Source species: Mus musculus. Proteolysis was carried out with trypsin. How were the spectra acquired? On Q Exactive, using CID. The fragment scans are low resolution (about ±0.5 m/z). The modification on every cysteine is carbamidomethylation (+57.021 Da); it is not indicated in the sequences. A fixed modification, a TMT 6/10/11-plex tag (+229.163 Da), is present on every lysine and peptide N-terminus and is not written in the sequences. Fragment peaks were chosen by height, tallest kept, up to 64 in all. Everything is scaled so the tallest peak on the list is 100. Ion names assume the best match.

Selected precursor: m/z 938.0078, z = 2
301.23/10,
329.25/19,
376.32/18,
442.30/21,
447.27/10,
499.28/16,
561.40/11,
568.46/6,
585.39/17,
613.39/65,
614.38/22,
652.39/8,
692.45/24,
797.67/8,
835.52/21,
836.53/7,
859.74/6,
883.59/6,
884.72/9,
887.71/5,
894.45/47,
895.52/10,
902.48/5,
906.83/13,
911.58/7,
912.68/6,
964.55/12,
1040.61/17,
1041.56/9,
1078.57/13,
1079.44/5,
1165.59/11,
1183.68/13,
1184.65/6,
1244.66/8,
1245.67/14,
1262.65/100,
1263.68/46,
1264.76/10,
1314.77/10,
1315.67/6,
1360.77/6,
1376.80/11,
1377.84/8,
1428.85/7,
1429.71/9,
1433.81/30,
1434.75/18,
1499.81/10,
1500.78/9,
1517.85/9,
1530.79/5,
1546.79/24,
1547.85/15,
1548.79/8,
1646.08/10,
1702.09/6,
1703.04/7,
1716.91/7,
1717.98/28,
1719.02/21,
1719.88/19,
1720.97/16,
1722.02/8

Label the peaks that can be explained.
  376.32 y1+ +K
  447.27 y2+ +A
  561.40 y3+ +N
  835.52 y5+ +E[Methyl]M
  964.55 y6+ +E
  1078.57 y7+ +N
  1165.59 y8+ +S
  1262.65 y9+ +P
  1376.80 y10+ +N
  1433.81 y11+ +G
  1546.79 y12+ +L
  329.25 b1+ +V
  442.30 b2+ +L
  499.28 b3+ +G
  613.39 b4+ +N
  911.58 b7+ +PSN
  1040.61 b8+ +E
  1183.68 b9+ +E[Methyl]
  1314.77 b10+ +M
  1428.85 b11+ +N
  1499.81 b12+ +A
  1244.66 y9-H2O+
  1245.67 y9-NH3+
  894.45 b7-NH3+
  301.23 a1+
  585.39 a4+
  883.59 a7+
  692.45 y4+ or b5-H2O+
  614.38 b4+ 13C
  836.53 y5+ 13C
  895.52 b7-NH3+ 13C
  1041.56 b8+ 13C
  1079.44 y7+ 13C
  1184.65 b9+ 13C
  1263.68 y9+ 13C
  1315.67 b10+ 13C
  1377.84 y10+ 13C
  1434.75 y11+ 13C
  1500.78 b12+ 13C
  1547.85 y12+ 13C

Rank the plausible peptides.
VLGNPSNEE[Methyl]MNAK
Est. probability: 90%

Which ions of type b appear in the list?
b1, b2, b3, b4, b7, b8, b9, b10, b11 and b12.

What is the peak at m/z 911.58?
The m/z 911.58 peak is b7+, meaning the first 7 residues (VLGNPSN), charge 1+.

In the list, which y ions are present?
y1, y2, y3, y5, y6, y7, y8, y9, y10, y11 and y12.

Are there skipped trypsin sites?
None.